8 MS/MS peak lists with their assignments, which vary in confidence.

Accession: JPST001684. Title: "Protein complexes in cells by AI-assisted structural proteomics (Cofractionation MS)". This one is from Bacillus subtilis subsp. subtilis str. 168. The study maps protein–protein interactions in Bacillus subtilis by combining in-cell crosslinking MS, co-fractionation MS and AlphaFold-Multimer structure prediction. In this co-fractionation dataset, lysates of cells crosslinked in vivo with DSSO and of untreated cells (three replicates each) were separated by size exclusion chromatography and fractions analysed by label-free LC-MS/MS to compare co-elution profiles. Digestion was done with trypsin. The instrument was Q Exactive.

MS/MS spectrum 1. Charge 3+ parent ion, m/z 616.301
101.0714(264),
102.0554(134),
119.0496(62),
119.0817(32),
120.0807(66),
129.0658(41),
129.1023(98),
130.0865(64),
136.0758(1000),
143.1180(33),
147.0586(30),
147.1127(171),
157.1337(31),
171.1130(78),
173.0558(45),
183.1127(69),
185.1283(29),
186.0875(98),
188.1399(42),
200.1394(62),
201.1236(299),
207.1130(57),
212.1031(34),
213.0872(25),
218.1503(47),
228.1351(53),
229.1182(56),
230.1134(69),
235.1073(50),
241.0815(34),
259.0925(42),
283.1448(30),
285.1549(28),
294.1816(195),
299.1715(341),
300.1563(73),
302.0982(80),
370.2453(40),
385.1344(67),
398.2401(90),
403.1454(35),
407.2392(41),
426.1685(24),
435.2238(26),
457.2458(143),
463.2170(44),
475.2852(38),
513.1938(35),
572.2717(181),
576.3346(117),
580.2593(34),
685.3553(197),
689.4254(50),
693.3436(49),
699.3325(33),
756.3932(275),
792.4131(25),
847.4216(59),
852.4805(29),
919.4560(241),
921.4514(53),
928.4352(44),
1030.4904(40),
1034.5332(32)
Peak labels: 147.1127 (y_1), 294.1816 (y_2), 457.2458 (y_3), 572.2717 (y_4), 685.3553 (y_5), 756.3932 (y_6), 919.4560 (y_7), 171.1130 (b_2), 299.1715 (b_3), 398.2401 (b_4), 699.3325 (b_7), 928.4352 (b_9), 129.1023 (y_1-18), 130.0865 (y_1-17), 1030.4904 (y_8-17), 143.1180 (a_2), 370.2453 (a_4), 157.1337 (internal AL-28), 173.0558 (internal N[Deamidated]G), 185.1283 (internal AL), 186.0875 (internal GQ), 200.1394 (internal QV-28), 201.1236 (internal LD-28), 207.1130 (internal YA-28), 212.1031 (internal TQ-18), 228.1351 (internal QV), 229.1182 (internal LD), 230.1134 (internal TQ), 235.1073 (internal YA), 285.1549 (internal GQV), 300.1563 (internal ALD), 302.0982 (internal N[Deamidated]GE), 403.1454 (internal N[Deamidated]GET), 426.1685 (internal DYF), 463.2170 (internal YALD), 101.0714 (Q immonium), 102.0554 (E immonium), 120.0807 (F immonium), 136.0758 (Y immonium)
Putative peptide: LGQVN[Deamidated]GETQYALDYFK
How sure: 90%
Modified residues: deamidation on N5
Explained intensity: 82%

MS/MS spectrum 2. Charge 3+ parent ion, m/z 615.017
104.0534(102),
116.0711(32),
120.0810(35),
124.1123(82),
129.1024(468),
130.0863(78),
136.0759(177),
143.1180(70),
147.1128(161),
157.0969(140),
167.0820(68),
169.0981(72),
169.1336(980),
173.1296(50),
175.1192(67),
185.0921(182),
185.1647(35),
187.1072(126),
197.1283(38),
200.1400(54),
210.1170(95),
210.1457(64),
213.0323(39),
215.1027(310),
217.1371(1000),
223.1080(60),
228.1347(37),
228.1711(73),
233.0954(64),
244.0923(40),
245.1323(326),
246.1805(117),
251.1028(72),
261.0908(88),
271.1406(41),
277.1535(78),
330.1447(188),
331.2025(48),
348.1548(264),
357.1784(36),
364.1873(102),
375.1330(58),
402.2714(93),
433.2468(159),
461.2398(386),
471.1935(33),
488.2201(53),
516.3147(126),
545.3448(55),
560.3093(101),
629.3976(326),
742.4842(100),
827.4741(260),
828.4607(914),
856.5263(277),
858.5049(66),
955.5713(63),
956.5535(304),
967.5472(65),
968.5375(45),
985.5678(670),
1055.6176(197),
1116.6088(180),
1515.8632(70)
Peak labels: 175.1192 (y_1), 331.2025 (y_3), 545.3448 (y_5), 828.4607 (y_8), 956.5535 (y_9), 1055.6176 (y_10), 1515.8632 (y_14), 215.1027 (b_2), 187.1072 (a_2), 330.1447 (internal PSY-18), 348.1548 (internal PSY), 364.1873 (internal SYL), 461.2398 (internal IPSY), 560.3093 (internal PSYLV), 136.0759 (Y immonium)
Putative peptide: VDIPSYLVKPGQ[Deamidated]TIGVR
How sure: 95%
Modified residues: deamidation on Q12
Explained intensity: 31%

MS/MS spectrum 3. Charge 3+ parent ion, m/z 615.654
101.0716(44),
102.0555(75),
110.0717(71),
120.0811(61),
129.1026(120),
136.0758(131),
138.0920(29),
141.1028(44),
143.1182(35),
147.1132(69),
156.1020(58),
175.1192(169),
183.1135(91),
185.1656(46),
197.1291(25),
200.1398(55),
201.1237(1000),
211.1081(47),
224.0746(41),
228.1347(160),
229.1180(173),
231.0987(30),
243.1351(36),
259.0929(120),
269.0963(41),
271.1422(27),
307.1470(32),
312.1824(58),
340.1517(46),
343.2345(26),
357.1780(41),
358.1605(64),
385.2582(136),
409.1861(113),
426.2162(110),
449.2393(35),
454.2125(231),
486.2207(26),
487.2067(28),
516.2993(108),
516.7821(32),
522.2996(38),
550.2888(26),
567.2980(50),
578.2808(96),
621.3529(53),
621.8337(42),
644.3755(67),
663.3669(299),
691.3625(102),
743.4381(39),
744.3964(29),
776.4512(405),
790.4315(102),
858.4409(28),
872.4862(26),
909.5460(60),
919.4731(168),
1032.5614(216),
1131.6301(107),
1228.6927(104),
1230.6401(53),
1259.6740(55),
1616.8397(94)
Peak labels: none made
Putative peptide: unknown

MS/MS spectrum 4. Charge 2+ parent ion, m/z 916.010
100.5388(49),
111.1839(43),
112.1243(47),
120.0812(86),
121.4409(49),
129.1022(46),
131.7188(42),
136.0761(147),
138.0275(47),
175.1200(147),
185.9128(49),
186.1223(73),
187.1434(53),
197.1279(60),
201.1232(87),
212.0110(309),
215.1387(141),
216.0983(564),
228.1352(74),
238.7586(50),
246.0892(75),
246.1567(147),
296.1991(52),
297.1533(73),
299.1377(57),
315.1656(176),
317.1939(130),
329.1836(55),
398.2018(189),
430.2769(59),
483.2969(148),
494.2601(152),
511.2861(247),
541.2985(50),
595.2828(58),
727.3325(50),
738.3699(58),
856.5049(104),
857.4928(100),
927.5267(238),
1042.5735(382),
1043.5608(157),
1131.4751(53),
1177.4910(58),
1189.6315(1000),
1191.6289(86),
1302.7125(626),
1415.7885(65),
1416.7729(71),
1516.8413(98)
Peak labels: 175.1200 (y_1), 246.1567 (y_2), 317.1939 (y_3), 430.2769 (y_4), 856.5049 (y_8), 927.5267 (y_9), 1042.5735 (y_10), 1189.6315 (y_11), 1302.7125 (y_12), 1415.7885 (y_13), 1516.8413 (y_14), 216.0983 (b_2), 315.1656 (b_3), 297.1533 (b_3-18), 398.2018 (b_4-18), 511.2861 (b_5-18), 187.1434 (internal TL-28), 197.1279 (internal TL-18), 201.1232 (internal VT), 215.1387 (internal TL), 120.0812 (F immonium)
Putative peptide: TNVTLIFN[Deamidated]ANQALLAAR
How sure: 95%
Modified residues: deamidation on N8
Explained intensity: 67%

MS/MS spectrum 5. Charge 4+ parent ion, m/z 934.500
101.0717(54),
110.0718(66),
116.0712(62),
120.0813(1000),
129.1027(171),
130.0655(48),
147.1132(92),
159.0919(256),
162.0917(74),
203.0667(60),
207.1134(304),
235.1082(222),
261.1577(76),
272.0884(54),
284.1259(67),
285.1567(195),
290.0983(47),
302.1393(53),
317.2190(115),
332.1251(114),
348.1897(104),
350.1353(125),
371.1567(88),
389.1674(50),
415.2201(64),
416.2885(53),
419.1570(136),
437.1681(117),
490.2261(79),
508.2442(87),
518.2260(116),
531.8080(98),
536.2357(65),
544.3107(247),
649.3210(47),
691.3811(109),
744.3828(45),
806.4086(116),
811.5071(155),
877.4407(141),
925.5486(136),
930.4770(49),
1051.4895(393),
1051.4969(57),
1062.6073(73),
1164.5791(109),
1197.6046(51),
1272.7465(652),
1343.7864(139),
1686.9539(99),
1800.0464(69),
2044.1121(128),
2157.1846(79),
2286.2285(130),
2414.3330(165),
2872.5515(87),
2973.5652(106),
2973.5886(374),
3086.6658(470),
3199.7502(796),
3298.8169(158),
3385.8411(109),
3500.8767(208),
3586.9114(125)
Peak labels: 147.1132 (y_1), 317.2190 (y_3), 416.2885 (y_4), 811.5071 (y_8), 925.5486 (y_9), 1062.6073 (y_10), 531.8080 (y_10^2), 1272.7465 (y_12), 1343.7864 (y_13), 1686.9539 (y_16), 1800.0464 (y_17), 2044.1121 (y_19), 2157.1846 (y_20), 2286.2285 (y_21), 2414.3330 (y_22), 2872.5515 (y_26), 2973.5886 (y_27), 3086.6658 (y_28), 3199.7502 (y_29), 3298.8169 (y_30), 3385.8411 (y_31), 3500.8767 (y_32), 235.1082 (b_2), 350.1353 (b_3), 437.1681 (b_4), 536.2357 (b_5), 649.3210 (b_6), 129.1027 (y_1-18), 332.1251 (b_3-18), 419.1570 (b_4-18), 518.2260 (b_5-18), 207.1134 (a_2), 508.2442 (a_5), 203.0667 (internal SD), 272.0884 (internal SDS-18), 290.0983 (internal SDS), 389.1674 (internal SDSV), 415.2201 (internal DSVL), 110.0718 (H immonium), 120.0813 (F immonium)
Putative peptide: FSDSVLLTDETIKEIEDISE[Methyl]LAPLHNPANIVGIK
How sure: 80%

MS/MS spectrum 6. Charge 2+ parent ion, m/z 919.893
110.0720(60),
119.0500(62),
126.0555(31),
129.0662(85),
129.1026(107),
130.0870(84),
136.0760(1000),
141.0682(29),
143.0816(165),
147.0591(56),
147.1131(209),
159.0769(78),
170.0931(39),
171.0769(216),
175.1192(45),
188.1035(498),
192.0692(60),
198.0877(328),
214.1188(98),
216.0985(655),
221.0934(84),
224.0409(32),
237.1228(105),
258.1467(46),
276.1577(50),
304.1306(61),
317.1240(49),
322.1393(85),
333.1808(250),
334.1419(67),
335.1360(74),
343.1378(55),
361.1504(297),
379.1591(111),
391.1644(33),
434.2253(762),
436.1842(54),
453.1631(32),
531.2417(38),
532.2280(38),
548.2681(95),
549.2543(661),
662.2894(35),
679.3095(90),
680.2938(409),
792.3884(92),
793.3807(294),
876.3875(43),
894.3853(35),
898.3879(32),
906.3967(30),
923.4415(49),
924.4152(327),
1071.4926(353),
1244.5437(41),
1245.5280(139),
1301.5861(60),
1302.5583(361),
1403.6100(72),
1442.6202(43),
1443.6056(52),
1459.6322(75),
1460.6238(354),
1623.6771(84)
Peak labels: 147.1131 (y_1), 276.1577 (y_2), 333.1808 (y_3), 434.2253 (y_4), 549.2543 (y_5), 680.2938 (y_6), 793.3807 (y_7), 924.4152 (y_8), 1071.4926 (y_9), 1245.5280 (y_10), 1302.5583 (y_11), 1403.6100 (y_12), 1460.6238 (y_13), 1623.6771 (y_14), 216.0985 (b_2), 379.1591 (b_3), 436.1842 (b_4), 129.1026 (y_1-18), 130.0870 (y_1-17), 258.1467 (y_2-18), 531.2417 (y_5-18), 532.2280 (y_5-17), 662.2894 (y_6-18), 906.3967 (y_8-18), 1442.6202 (y_13-18), 1443.6056 (y_13-17), 198.0877 (b_2-18), 361.1504 (b_3-18), 188.1035 (a_2), 159.0769 (internal GT), 221.0934 (internal YG), 304.1306 (internal TYG-18), 322.1393 (internal TYG), 453.1631 (internal C[+71.0371]FM), 136.0760 (Y immonium)
Putative peptide: NTYGTGC[+71.0371]FMLMN[+0.9840]TGEK
How sure: 90%

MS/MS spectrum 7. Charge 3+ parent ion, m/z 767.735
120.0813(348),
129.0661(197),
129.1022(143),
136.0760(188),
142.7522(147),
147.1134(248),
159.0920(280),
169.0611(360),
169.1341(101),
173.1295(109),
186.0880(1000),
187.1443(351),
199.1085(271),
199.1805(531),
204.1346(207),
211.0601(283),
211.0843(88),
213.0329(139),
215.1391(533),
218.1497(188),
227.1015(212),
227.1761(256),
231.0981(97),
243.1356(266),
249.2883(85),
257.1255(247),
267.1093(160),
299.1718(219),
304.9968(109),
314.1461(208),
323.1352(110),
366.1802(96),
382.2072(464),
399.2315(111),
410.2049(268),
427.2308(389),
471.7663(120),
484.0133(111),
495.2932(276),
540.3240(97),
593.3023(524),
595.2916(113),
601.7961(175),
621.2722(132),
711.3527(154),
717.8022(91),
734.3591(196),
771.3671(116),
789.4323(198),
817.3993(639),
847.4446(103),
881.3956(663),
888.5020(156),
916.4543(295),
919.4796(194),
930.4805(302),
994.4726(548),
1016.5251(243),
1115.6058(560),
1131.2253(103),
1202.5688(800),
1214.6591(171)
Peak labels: 147.1134 (y_1), 1016.5251 (y_8), 1115.6058 (y_9), 1214.6591 (y_10), 186.0880 (b_2), 257.1255 (b_3), 129.1022 (y_1-18), 169.0611 (b_2-17)
Putative peptide: GQATITEIDGTVVEINE[Methyl]VRDK
How sure: 10%
Not ruled out: GQATITEIDGTVVE[Methyl]INEVRDK, probability 10%; GQATITEIDGTVVEINEVR[Methyl]DK, probability 5%; GQATITEIDGTVVEINEVRD[Methyl]K, probability 5%

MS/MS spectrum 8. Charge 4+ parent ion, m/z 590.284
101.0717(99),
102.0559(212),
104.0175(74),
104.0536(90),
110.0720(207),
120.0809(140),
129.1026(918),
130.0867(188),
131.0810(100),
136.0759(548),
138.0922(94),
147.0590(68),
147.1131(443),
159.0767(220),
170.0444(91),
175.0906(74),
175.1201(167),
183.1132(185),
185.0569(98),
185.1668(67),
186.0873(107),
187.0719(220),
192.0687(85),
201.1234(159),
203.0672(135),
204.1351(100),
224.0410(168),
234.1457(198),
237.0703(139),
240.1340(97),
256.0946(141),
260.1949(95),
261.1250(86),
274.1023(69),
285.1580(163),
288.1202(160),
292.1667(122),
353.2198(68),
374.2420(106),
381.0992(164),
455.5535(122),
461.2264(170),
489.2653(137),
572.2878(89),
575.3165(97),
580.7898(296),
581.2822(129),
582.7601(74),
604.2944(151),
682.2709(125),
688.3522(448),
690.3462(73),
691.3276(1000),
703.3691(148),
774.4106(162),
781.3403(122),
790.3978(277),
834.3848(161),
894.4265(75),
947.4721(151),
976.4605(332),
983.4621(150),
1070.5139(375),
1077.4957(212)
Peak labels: 147.1131 (y_1), 260.1949 (y_2), 374.2420 (y_3), 489.2653 (y_4), 604.2944 (y_5), 691.3276 (y_6), 790.3978 (y_7), 976.4605 (y_9), 292.1667 (b_2), 461.2264 (b_11^3), 129.1026 (y_1-18), 130.0867 (y_1-17), 582.7601 (b_9-17^2), 288.1202 (internal TGE), 101.0717 (Q immonium), 102.0559 (E immonium), 104.0536 (M immonium), 136.0759 (Y immonium)
Putative peptide: KYKPNM[+15.9949]TC[+71.0371]QVTGEVSDDNLK isolated at M+1
How sure: 85%